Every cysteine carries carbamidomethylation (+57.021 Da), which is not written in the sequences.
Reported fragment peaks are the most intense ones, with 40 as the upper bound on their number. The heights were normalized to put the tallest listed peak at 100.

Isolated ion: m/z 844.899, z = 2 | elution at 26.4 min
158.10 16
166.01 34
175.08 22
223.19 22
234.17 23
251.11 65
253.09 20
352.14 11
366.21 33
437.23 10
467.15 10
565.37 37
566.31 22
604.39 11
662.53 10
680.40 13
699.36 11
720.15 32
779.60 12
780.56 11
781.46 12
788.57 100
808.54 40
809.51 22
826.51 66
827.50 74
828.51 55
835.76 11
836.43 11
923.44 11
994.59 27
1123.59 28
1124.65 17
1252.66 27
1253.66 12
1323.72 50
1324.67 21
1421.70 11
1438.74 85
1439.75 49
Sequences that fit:
#1 IHDAEEADKDLYNR - high, 99%
Modified residues: none | Chemical formula: C71H109N21O27 | Share of listed intensity explained: 72% | Bonds covered: 11 of 13 | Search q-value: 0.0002 | Species: Trypanosoma brucei
Peak labels:
y13^2+	788.57
y12	1438.74
b2	251.11
y11	1323.72
y12 iso1	1439.75
y6	808.54
y4	565.37
b3	366.21
y12^2+	720.15
y9	1123.59
y10	1252.66
y8	994.59
b2-NH3	234.17
y1	175.08
b5	566.31
a2	223.19
y6 iso1	809.51
y11 iso1	1324.67
y9 iso1	1124.65
y1-NH3	158.10
y5	680.40
y10 iso1	1253.66
y13-H2O^2+	779.60
y12-NH3	1421.70
y7	923.44
p-H2O^2+	835.76
y11^2+	662.53
b4	437.23

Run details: The sample is from Trypanosoma brucei. Experimental condition: strain: procyclic form 29-13; material: mitochondrial extract; extract: streptavidin pulldown of biotinylated proteins; genotype: RESC6-TurboID, RESC14 RNAi. enzyme=trypsin. MS/MS on Orbitrap Fusion Lumos, fragmentation by HCD. Low-resolution MS/MS; allow 0.5 m/z on fragment masses.